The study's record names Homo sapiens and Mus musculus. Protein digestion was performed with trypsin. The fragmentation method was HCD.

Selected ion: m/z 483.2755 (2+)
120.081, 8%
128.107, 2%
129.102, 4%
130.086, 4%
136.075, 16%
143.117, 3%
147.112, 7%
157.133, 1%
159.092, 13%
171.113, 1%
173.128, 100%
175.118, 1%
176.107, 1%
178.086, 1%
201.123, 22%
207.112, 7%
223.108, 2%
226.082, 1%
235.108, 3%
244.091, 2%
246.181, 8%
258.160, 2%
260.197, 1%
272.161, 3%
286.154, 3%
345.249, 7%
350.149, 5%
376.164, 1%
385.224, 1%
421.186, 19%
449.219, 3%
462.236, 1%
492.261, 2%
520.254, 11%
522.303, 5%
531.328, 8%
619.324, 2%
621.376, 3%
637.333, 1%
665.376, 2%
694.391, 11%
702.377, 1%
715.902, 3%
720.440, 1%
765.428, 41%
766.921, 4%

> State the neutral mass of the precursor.
Taking the proton mass 1.00728 off the m/z and then multiplying by 2 gives 964.536 Da.

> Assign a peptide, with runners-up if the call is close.
SLAYWVVK (confidence 99%)

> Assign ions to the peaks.
129.102	y1-H2O
130.086	y1-NH3
136.075	imm(Y)
147.112	y1
159.092	imm(W)
173.128	a2
201.123	b2
207.112	internal-AY-CO
235.108	internal-AY
246.181	y2
258.160	internal-WV-CO
272.161	b3
286.154	internal-WV
345.249	y3
350.149	internal-YW
385.224	internal-WVV
421.186	internal-AYW
449.219	internal-YWV
520.254	internal-AYWV
531.328	y4
694.391	y5
765.428	y6

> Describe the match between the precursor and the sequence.
Theory gives m/z 483.2764; the error is then -1.8 ppm.